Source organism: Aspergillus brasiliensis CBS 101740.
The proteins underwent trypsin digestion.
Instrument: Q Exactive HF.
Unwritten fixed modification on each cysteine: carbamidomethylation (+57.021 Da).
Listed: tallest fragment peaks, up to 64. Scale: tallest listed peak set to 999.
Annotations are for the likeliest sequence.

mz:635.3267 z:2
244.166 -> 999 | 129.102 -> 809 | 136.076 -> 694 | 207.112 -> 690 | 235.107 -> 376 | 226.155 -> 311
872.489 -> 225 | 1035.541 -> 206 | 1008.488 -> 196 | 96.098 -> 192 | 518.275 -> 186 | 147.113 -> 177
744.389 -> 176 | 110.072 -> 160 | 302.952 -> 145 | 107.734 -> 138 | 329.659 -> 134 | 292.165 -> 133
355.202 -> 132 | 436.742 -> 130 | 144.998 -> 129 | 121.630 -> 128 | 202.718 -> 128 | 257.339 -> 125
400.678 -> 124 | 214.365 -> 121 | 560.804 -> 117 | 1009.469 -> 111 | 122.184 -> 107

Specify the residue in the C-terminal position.
That is lysine (K).

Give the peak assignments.
147.113	y1 +K
244.166	y2 +P
744.389	y6
872.489	y7 +K
436.742	y7(2+)
1035.541	y8 +Y
518.275	y8(2+)
235.107	b2 +AY
129.102	y1-H2O
226.155	y2-H2O
355.202	y3-H2O
1008.488	b8-H2O
1009.469	b8-NH3
207.112	a2
292.165	int(YK)
136.076	imm. Y

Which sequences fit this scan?
AYYKENKEPK [0.99]

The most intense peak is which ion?
It is y2 at m/z 244.166: the last 2 residues (PK), charge 1+.

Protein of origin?
Phosphatidylserine decarboxylase (ASPBRDRAFT_49221, A0A1L9U396), residues 417 to 426.